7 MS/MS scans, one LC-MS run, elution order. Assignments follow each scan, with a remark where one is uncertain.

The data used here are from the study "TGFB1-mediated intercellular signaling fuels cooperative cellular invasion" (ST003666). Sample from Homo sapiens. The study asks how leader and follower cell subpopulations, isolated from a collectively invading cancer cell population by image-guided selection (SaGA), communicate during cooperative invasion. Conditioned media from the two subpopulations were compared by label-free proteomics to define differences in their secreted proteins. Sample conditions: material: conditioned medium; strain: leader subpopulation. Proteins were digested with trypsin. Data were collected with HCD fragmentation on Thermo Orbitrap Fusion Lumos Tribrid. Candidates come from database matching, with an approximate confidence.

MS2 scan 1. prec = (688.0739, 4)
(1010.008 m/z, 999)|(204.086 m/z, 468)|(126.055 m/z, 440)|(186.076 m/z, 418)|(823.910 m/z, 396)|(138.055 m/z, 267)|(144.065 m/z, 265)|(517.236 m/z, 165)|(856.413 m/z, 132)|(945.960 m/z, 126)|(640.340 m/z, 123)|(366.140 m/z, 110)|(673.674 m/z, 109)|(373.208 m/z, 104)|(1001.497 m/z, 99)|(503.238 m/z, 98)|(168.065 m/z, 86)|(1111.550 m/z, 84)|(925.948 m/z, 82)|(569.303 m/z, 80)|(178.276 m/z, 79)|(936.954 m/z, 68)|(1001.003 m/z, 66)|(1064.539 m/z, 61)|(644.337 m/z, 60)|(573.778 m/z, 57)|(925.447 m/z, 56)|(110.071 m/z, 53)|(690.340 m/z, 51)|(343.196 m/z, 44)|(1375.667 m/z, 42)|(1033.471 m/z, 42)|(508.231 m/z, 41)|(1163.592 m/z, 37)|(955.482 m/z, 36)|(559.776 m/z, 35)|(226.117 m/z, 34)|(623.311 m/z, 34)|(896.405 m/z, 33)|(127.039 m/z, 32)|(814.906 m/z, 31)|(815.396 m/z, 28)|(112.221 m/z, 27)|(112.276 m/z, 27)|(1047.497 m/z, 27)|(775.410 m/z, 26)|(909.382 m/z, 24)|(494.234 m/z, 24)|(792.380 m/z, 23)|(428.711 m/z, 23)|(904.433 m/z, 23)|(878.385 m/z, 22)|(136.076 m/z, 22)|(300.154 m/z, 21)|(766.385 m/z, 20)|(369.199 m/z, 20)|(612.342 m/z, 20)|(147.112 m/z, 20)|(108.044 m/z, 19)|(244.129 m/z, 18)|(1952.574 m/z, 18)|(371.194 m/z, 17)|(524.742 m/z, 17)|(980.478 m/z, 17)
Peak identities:
oxonium HexNAc fragment	138.055
oxonium HexNAc fragment	144.065
y1	147.112
oxonium HexNAc-2H2O	168.065
oxonium HexNAc-H2O	186.076
oxonium HexNAc	204.086
oxonium HexHexNAc	366.140
b7++	369.199
y3	373.208
y7++	428.711
b5	569.303
a6	612.342
b6-NH3	623.311
b6	640.340
y5	644.337
Y0+++	673.674
y12++	690.340
b14++	766.385
b15-H2O++	814.906
b15-NH3++	815.396
b15++	823.910
y7	856.413
b17++	936.954
y8	955.482
Y0++	1010.008
b10-NH3	1047.497
b10	1064.539
Y1++	1111.550
b11	1163.592
b13	1375.667
Likeliest peptide: RVPSEAPPTEVPDRDPEK, carrying O-linked sugar of composition HexNAc2Hex2 (+730.264 Da) at an undetermined site
ID confidence: probable, 90%

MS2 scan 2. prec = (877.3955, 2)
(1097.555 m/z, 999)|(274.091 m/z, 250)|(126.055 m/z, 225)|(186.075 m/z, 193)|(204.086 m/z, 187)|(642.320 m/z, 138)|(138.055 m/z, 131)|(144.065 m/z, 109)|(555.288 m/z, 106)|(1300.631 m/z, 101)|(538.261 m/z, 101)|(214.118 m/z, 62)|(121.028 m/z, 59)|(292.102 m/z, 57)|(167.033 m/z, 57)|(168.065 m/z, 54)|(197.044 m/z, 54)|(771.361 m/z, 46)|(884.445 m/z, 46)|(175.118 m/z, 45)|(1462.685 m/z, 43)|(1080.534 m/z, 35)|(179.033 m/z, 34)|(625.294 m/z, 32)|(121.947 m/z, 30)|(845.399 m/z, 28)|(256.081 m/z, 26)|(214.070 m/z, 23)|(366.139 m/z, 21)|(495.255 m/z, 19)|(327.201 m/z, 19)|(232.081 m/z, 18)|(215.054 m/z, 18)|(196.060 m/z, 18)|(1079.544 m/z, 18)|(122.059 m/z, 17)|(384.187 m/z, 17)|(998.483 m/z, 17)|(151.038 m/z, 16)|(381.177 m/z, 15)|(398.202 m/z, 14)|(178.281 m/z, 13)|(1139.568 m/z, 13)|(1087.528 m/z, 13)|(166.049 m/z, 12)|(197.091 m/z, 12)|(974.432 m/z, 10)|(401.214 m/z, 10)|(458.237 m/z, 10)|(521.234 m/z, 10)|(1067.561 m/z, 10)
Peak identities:
oxonium HexNAc fragment	138.055
oxonium HexNAc fragment	144.065
oxonium HexNAc-2H2O	168.065
y1	175.118
oxonium HexNAc-H2O	186.075
b2-NH3	197.091
oxonium HexNAc	204.086
b2	214.118
oxonium NeuAc-H2O	274.091
oxonium NeuAc	292.102
b3	327.201
oxonium HexHexNAc	366.139
int. PGPE	381.177
y3-NH3	384.187
y3	401.214
y4	458.237
y5-NH3	538.261
y5	555.288
y6-NH3	625.294
y6	642.320
y7	771.361
y8	884.445
y9	998.483
Y0	1097.555
Y1	1300.631
Likeliest peptide: VNLES[+656.2276]PGPER
ID confidence: probable, 90%
Precursor mass error: -1.4 ppm
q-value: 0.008
Protein's organism: Homo sapiens

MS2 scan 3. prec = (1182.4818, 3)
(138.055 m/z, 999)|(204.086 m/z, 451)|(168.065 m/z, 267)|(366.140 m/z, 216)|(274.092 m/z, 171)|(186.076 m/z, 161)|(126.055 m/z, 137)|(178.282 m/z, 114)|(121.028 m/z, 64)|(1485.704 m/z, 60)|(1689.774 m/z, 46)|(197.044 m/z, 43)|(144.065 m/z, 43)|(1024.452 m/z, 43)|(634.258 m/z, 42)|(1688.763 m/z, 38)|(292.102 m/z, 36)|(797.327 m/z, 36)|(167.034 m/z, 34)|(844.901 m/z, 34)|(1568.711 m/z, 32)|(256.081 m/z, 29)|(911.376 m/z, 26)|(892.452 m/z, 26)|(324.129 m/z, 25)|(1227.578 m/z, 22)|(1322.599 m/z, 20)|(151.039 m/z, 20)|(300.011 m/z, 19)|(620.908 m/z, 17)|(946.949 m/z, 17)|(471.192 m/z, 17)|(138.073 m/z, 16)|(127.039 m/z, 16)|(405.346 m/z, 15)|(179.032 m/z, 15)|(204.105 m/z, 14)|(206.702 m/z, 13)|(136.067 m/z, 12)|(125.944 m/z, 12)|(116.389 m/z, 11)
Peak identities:
oxonium HexNAc fragment	138.055
oxonium HexNAc fragment	144.065
oxonium HexNAc-2H2O	168.065
oxonium HexNAc-H2O	186.076
oxonium HexNAc	204.086
oxonium NeuAc-H2O	274.092
oxonium NeuAc	292.102
b3	324.129
oxonium HexHexNAc	366.140
b4	471.192
b5	634.258
b6	797.327
Y1++	844.901
b7	911.376
b8	1024.452
Y0	1485.704
Y1	1688.763
Y1 isotope	1689.774
Likeliest peptide: EGHFYYNISEVK plus an N-glycan near 2060 Da; its composition is open
ID confidence: probable, 90%

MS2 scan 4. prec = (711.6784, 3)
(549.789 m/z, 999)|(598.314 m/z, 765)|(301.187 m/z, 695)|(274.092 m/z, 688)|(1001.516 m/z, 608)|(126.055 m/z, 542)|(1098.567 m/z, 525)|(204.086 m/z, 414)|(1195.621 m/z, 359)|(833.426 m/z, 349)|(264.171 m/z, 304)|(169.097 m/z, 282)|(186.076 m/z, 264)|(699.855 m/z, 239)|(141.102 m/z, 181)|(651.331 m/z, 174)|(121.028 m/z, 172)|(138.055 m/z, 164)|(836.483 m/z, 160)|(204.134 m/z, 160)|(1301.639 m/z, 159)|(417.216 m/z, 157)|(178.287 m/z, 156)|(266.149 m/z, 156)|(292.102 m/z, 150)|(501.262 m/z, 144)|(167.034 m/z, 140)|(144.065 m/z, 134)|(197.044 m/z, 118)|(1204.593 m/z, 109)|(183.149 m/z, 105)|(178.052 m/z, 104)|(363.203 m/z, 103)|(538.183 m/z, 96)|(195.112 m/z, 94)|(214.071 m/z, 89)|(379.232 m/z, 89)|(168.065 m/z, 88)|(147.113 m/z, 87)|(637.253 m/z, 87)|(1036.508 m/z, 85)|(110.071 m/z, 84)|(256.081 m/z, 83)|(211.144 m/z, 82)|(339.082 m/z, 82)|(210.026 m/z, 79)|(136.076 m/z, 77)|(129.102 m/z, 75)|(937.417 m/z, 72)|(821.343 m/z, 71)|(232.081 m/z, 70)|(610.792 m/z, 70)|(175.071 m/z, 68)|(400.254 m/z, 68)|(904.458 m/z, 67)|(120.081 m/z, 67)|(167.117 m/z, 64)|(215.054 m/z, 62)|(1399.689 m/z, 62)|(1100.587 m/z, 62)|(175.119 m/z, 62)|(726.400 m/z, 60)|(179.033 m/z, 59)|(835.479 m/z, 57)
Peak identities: nothing assigned
Likeliest peptide: no confident match

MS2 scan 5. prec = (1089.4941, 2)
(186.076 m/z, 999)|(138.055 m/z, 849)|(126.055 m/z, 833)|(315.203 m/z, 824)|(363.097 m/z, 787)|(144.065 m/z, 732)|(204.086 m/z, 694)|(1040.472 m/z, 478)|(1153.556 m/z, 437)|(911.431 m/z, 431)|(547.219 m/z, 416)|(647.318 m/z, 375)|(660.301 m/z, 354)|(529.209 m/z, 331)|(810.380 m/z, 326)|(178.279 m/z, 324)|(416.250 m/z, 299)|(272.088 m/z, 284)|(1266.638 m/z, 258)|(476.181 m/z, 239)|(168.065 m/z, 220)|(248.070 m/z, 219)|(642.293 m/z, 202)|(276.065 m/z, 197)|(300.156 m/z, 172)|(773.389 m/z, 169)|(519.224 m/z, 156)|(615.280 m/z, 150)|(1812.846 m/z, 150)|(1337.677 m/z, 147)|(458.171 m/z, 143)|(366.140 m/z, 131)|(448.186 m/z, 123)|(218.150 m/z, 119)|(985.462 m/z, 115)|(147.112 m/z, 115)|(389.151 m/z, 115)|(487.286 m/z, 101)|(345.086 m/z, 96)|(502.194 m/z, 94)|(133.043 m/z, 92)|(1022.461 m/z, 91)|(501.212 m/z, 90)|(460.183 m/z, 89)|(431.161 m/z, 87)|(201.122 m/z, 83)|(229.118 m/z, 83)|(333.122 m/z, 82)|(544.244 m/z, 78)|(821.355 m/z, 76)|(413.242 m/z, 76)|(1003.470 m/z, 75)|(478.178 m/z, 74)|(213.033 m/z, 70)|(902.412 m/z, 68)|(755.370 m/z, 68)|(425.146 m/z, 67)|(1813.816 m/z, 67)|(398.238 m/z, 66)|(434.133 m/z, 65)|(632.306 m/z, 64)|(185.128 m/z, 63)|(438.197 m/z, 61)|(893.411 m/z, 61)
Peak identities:
C(cam) immonium	133.043
oxonium HexNAc fragment	138.055
oxonium HexNAc fragment	144.065
y1	147.112
oxonium HexNAc-2H2O	168.065
int. LA	185.128
oxonium HexNAc-H2O	186.076
y2-NH3	201.122
oxonium HexNAc	204.086
y2	218.150
int. DL	229.118
b2	248.070
int. C[+57.0215]D	276.065
int. DLA	300.156
y3	315.203
int. C[+57.0215]AT	333.122
b3-H2O	345.086
b3	363.097
oxonium HexHexNAc	366.140
int. C[+57.0215]DL	389.151
y4-H2O	398.238
int. DLAL	413.242
y4	416.250
int. TYC[+57.0215]	425.146
a4	448.186
b4-H2O	458.171
int. C[+57.0215]DLA	460.183
b4	476.181
y5	487.286
a5	519.224
b5-H2O	529.209
b5	547.219
a6	632.306
b6-H2O	642.293
y6	647.318
b6	660.301
b7-H2O	755.370
b7	773.389
y7	810.380
y8-H2O	893.411
y8	911.431
b9-H2O	985.462
b9	1003.470
y9-H2O	1022.461
y9	1040.472
y10	1153.556
y11	1266.638
y12	1337.677
Y0	1812.846
Likeliest peptide: SC[+57.0215]DLALLETYC[+57.0215]ATPAK, carrying O-linked sugar of composition HexNAc1Hex1 (+365.132 Da) at an undetermined site
ID confidence: probable, 90%

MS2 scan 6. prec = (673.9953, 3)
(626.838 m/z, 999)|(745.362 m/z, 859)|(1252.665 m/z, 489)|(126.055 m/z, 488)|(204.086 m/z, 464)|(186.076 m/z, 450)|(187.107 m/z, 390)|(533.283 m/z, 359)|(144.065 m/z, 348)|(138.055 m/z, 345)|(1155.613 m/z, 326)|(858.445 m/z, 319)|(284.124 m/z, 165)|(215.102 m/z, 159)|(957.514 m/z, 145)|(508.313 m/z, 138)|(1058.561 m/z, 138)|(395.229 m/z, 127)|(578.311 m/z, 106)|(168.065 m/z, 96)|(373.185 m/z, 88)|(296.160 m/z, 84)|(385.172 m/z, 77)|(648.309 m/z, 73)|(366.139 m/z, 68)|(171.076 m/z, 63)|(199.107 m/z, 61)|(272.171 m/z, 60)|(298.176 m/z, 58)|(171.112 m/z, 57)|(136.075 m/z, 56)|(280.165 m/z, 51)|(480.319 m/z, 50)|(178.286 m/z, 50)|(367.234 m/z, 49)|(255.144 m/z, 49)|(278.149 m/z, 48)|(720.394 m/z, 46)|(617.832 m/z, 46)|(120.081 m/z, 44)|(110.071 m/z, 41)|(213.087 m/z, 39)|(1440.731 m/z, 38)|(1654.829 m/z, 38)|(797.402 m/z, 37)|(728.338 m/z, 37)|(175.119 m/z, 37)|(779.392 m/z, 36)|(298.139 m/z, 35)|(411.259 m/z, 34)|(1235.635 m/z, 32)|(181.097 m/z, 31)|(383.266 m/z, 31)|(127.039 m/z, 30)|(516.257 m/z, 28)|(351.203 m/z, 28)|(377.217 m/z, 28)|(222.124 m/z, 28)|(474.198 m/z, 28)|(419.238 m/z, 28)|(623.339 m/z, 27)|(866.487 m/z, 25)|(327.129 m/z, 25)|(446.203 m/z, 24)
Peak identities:
F immonium	120.081
oxonium HexNAc fragment	138.055
oxonium HexNAc fragment	144.065
oxonium HexNAc-2H2O	168.065
int. TP-CO	171.112
y1	175.119
int. TP-H2O	181.097
oxonium HexNAc-H2O	186.076
a2	187.107
int. TP	199.107
oxonium HexNAc	204.086
int. PD	213.087
b2	215.102
y2-NH3	255.144
y2	272.171
int. TPP-H2O	278.149
int. PTV-H2O	280.165
b3-H2O	284.124
int. TPP	296.160
int. PTV	298.176
int. PDN	327.129
oxonium HexHexNAc	366.139
y6++	373.185
b4-H2O	385.172
int. PPTV	395.229
int. PTVL	411.259
y3	419.238
int. PDNF	474.198
int. PPTVL	508.313
y4-NH3	516.257
y4	533.283
y10++	578.311
y11-H2O++	617.832
int. PTVLPD	623.339
y11++	626.838
y5	648.309
y6-NH3	728.338
y6	745.362
b8-H2O	779.392
b8	797.402
y7	858.445
y8	957.514
y9	1058.561
y10	1155.613
y11-NH3	1235.635
y11	1252.665
Y0	1654.829
Likeliest peptide: DVSTPPTVLPDNFPR with O-linked sugar of composition HexNAc1Hex1 (+365.132 Da) (unlocalised)
ID confidence: probable, 90%

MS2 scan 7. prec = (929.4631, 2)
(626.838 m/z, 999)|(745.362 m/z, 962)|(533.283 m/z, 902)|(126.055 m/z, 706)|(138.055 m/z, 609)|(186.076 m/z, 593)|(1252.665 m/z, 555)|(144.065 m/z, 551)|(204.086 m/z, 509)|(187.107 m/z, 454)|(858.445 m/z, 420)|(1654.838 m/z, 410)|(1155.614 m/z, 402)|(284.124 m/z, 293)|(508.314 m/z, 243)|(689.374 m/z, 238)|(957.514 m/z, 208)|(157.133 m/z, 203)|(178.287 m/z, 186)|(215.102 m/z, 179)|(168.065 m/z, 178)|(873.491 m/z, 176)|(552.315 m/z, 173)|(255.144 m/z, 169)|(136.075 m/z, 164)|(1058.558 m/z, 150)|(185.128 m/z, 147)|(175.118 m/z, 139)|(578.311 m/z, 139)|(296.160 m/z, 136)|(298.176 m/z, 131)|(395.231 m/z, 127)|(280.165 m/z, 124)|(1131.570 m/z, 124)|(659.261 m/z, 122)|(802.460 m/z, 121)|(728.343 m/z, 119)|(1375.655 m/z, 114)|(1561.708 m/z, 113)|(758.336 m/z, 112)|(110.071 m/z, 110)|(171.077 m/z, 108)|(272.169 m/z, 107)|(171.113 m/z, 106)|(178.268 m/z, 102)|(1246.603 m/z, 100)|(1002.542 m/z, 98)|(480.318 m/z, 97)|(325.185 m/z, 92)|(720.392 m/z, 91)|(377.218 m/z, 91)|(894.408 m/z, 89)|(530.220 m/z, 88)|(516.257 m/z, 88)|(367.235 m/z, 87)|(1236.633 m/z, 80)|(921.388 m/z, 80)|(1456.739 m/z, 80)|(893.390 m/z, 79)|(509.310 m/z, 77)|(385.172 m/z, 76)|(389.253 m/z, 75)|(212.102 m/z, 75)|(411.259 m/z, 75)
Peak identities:
oxonium HexNAc fragment	138.055
oxonium HexNAc fragment	144.065
oxonium HexNAc-2H2O	168.065
y1	175.118
oxonium HexNAc-H2O	186.076
a2	187.107
oxonium HexNAc	204.086
b2	215.102
y2-NH3	255.144
y2	272.169
int. PTV-H2O	280.165
b3-H2O	284.124
int. TPP	296.160
int. PTV	298.176
b4-H2O	385.172
int. PPTV	395.231
int. PTVL	411.259
int. PPTVL	508.314
y4-NH3	516.257
y4	533.283
y10++	578.311
y11++	626.838
y6-NH3	728.343
y6	745.362
y7	858.445
y8	957.514
y9	1058.558
y10	1155.614
y11	1252.665
Y0	1654.838
Likeliest peptide: DVSTPPTVLPDNFPR and O-linked sugar of composition HexNAc1 (+203.079 Da), position not fixed by the fragments
ID confidence: probable, 90%